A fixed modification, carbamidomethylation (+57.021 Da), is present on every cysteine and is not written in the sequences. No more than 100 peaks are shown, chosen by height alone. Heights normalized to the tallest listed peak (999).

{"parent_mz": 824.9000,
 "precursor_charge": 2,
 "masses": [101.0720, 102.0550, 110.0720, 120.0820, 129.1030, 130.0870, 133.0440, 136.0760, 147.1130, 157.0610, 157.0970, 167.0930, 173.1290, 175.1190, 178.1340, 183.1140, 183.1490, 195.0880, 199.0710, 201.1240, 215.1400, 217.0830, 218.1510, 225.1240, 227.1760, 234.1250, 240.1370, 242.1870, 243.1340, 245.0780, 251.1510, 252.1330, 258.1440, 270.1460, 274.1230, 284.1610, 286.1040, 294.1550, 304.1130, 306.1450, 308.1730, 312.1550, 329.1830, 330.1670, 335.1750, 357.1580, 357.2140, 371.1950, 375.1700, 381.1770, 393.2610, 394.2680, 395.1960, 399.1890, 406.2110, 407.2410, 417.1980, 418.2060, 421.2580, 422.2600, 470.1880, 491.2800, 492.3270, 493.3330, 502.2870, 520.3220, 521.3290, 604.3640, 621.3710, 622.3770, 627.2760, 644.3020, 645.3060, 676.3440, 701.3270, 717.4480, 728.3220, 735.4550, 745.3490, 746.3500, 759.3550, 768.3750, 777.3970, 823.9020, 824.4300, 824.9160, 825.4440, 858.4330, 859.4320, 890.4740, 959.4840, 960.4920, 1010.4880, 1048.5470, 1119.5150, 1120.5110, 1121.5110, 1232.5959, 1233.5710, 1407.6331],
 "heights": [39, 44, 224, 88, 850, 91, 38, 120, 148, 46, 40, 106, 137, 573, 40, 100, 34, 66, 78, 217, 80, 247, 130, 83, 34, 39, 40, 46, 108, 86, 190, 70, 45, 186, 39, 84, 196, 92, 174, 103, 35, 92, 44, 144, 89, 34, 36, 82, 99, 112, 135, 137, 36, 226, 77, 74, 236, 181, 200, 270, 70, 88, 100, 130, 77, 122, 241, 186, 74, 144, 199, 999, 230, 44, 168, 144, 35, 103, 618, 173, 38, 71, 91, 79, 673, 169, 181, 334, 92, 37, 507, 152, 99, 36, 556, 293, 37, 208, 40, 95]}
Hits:
- LSSELCTLTPEQDR: high
Mods: only the fixed ones | Elemental formula: C67H113N19O27S | Monoisotopic mass: 1647.7774 Da | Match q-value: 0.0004 | Protein's organism: Neurospora crassa | Neutral mass: 1647.785 Da | Order not fixed by the main ion series: L1-S2, S3-E4, P10-D13
Peak assignments:
101.0720 → imm. Q
102.0550 → imm. E
133.0440 → imm. C(cam)
173.1290 → a2
175.1190 → y1
183.1140 → b2-H2O
201.1240 → b2
270.1460 → b3-H2O
286.1040 → internal SSE-H2O
304.1130 → internal SSE
312.1550 → internal SEL-H2O
330.1670 → internal SEL
357.1580 → internal LCT-H2O
375.1700 → internal LCT
399.1890 → b4-H2O
417.1980 → b4
470.1880 → internal PEQD
627.2760 → y5-NH3
644.3020 → y5
645.3060 → y5+i
728.3220 → y6-NH3
745.3490 → y6
746.3500 → y6+i
759.3550 → y13-H2O²⁺
858.4330 → y7
859.4320 → y7+i
959.4840 → y8
960.4920 → y8+i
1119.5150 → y9
1120.5110 → y9+i
1121.5110 → y9+2i
1232.5959 → y10

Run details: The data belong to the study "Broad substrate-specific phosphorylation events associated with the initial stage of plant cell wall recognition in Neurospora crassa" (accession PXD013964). Taxonomy: Neurospora crassa. Conditions of this sample: strain: FGSC 2489; genotype: wild type; medium: Vogel's salts, pre-grown on 2% sucrose; treatment: cellobiose; dose: 0.5%; time: 2 minute. The peptides come from proteins digested with trypsin. Spectra were acquired on Q Exactive.